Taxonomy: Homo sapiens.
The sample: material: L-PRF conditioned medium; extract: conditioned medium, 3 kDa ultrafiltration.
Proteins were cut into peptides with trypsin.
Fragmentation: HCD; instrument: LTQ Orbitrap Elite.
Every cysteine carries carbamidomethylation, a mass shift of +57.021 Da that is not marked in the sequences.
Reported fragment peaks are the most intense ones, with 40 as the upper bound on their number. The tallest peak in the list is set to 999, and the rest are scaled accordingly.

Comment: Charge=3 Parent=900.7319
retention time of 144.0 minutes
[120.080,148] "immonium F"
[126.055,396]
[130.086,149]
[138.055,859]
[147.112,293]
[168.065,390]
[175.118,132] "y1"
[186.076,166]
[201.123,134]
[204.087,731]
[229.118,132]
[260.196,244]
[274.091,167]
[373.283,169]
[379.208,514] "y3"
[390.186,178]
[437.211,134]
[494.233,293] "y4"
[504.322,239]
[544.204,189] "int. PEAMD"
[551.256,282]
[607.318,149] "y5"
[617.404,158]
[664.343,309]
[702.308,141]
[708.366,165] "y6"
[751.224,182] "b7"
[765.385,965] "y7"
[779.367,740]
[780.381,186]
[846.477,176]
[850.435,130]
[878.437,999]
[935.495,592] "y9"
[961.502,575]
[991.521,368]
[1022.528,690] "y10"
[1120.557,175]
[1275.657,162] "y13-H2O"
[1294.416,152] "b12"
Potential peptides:
1) SEDGSDCPEAMDLGTLSGIGTLDGFR (fairly confident)
Elemental formula: C110H174N30O45S2 | Precursor error: +1.8 ppm | Intensity explained: 33% | Bond coverage: 10 of 25 | Source protein: Fibrinogen alpha chain (FGA, P02671) | Residues whose order the peaks leave open: S1-C7, P8-D12, L13-L16, G18-I19, G24-F25